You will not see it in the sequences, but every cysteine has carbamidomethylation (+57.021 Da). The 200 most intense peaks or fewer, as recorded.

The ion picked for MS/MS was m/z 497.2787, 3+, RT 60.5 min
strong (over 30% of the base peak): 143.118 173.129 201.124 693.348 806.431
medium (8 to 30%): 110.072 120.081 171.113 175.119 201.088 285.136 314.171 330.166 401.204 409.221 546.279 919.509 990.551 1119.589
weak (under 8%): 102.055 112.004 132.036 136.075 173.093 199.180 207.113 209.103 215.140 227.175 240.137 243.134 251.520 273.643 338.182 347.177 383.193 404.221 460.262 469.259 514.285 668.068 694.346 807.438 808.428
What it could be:
- AVSLEALIFHAYR, probability 99%
Calculated mass: 1488.8089 Da | Mass error: +3.6 ppm | Explained intensity: 95% | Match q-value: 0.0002 | Neutral mass: 1488.814 Da | Residues whose order the peaks leave open: A1-V2, S3-L4
Peaks accounted for: 175.119: y1; 338.182: y2; 409.221: y3; 546.279: y4; 273.643: y4^2; 693.348: y5; 347.177: y5^2; 806.431: y6; 919.509: y7; 460.262: y7^2; 990.551: y8; 1119.589: y9; 171.113: b2; 240.137: b3-H2O; 143.118: a2; 173.093: int. EA-CO; 173.129: int. SL-CO; 199.180: int. LI-CO; 201.088: int. EA; 201.124: int. SL; 209.103: int. HA; 215.140: int. LE-CO; 227.175: int. LI; 243.134: int. LE; 285.136: int. FH; 314.171: int. LEA; 330.166: int. SLE; 401.204: int. SLEA; 469.259: int. IFHA; 102.055: imm E; 110.072: imm H; 120.081: imm F; 136.075: imm Y; 694.346: y5 iso1; 807.438: y6 iso1

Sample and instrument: Conditions of this sample: organism: Treponema pedis; material: cell pellet. Digestion was done with trypsin. Mass spectrometer: Q Exactive.